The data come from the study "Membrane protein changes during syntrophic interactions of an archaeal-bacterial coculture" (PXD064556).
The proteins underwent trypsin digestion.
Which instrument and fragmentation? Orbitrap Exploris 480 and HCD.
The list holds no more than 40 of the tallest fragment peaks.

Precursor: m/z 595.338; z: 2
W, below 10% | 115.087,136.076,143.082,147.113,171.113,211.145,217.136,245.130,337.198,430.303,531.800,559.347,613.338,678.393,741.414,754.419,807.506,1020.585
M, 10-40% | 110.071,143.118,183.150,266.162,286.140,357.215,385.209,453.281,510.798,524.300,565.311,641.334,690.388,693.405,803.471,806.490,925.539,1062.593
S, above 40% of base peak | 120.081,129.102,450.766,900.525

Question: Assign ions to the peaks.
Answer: 147.113 = y(1); 430.303 = y(4); 559.347 = y(5); 690.388 = y(6); 803.471 = y(7); 900.525 = y(8); 450.766 = y(8)²⁺; 524.300 = y(9)²⁺; 143.082 = b(2); 129.102 = y(1)-H2O; 115.087 = a(2); 143.118 = internal GL-CO; 171.113 = internal GL; 183.150 = internal PL-CO; 211.145 = internal PL; 217.136 = internal FP-CO; 245.130 = internal FP; 641.334 = internal PLMEGL; 120.081 = Imm-F

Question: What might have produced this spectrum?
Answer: AAFPLMEGLIK [high]

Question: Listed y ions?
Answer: y1, y4, y5, y6, y7, y8 and y9.

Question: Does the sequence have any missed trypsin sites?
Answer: None.

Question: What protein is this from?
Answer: Uracil phosphoribosyltransferase (upp, Q6LZE9, Methanococcus maripaludis), residues 88 to 98.

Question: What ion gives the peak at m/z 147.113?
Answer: Assignment for m/z 147.113: y(1), i.e. the last residue (K), charge 1+.